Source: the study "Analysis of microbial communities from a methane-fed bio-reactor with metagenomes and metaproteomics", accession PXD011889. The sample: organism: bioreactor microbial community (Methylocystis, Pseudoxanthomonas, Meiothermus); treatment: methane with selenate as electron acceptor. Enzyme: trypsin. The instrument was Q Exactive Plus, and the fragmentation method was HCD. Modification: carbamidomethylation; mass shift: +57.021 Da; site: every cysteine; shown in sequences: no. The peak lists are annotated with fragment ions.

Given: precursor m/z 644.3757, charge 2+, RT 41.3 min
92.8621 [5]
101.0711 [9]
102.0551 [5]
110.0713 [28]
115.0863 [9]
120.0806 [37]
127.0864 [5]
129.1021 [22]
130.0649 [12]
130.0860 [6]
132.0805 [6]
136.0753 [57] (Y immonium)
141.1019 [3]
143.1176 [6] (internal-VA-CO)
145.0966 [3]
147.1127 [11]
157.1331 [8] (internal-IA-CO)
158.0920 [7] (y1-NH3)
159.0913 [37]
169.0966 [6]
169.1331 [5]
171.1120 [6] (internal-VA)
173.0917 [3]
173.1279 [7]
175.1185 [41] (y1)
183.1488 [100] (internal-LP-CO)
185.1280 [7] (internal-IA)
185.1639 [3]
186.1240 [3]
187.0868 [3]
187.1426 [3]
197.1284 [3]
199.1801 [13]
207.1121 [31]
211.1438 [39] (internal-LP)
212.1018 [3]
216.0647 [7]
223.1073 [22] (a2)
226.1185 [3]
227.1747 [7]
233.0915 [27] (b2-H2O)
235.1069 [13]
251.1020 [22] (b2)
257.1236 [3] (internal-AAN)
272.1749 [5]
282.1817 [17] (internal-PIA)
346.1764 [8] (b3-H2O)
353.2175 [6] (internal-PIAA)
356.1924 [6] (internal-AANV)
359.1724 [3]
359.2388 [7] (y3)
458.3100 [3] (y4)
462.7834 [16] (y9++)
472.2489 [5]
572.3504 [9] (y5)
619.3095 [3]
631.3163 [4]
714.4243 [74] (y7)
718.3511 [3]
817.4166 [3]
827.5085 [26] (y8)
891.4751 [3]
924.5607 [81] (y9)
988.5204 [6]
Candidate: YSLPIAANVALR - 99%
Modified residues: none; Monoisotopic mass: 1286.7347 Da; Precursor error: +1.7 ppm; Matched intensity: 63%; Residues the ladder does not order: Y1-S2, A10-L11